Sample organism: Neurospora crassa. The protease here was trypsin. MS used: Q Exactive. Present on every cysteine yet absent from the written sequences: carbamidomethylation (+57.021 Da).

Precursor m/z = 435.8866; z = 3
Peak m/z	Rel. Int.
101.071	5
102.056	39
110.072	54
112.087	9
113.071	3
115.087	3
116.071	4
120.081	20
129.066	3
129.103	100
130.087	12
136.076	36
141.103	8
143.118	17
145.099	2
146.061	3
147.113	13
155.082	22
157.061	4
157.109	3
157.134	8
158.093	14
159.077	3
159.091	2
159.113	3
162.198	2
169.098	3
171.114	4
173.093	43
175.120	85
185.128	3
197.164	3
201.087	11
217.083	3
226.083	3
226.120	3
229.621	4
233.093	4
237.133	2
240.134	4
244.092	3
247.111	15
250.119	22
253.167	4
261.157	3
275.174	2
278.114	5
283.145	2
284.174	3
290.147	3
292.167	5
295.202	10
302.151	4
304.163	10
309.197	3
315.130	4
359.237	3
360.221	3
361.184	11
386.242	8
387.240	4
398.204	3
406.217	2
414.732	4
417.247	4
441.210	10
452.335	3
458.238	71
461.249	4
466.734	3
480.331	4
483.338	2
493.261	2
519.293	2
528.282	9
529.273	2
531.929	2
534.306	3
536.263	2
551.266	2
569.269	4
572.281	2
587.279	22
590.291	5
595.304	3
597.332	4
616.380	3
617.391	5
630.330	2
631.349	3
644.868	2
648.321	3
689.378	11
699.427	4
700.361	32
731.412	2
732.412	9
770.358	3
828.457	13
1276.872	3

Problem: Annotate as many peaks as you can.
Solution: E immonium at 102.056; R-17 immonium at 112.087; Y immonium at 136.076; y1-18 at 157.109; y1-17 at 158.093; a2 at 173.093; y1 at 175.120; b2 at 201.087; y4(2+) at 229.621; y2 at 290.147; b3 at 315.130; y3 at 361.184; y7-17(2+) at 406.217; y7(2+) at 414.732; y4-17 at 441.210; y4 at 458.238; int(NYKI) at 519.293; y5-18 at 569.269; y5 at 587.279; y6 at 700.361; y7 at 828.457

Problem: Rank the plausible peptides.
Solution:
* AENYKIEPADR (prob. 99%)

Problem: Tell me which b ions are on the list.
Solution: b2 and b3.

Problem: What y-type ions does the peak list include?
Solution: y1, y2, y3, y4, y5, y6 and y7.

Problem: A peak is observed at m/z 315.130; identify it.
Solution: That peak, m/z 315.130, is b3: the first 3 residues (AEN), charge 1+.